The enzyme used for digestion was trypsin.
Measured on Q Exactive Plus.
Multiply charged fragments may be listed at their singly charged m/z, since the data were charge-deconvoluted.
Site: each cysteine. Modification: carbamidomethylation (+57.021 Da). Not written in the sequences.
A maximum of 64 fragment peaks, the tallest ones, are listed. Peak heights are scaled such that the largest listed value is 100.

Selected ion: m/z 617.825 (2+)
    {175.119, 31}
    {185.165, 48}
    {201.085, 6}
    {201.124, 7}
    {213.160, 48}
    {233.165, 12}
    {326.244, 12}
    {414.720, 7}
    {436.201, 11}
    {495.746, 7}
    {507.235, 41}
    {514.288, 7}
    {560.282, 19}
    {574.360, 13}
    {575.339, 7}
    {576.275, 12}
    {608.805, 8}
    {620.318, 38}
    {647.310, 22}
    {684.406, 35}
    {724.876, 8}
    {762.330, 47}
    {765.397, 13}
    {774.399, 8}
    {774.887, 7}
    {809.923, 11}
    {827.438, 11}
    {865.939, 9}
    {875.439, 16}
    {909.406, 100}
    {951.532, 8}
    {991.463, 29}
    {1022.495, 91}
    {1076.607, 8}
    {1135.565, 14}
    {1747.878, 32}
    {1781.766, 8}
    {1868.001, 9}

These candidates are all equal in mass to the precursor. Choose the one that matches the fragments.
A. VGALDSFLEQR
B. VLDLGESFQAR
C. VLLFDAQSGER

C

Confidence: 99%
Marked peaks: 175.119 (y(1)+), 185.165 (a(2)+), 213.160 (b(2)+), 326.244 (b(3)+), 576.275 (y(5)+), 647.310 (y(6)+), 909.406 (y(8)+), 1022.495 (y(9)+), 1135.565 (y(10)+)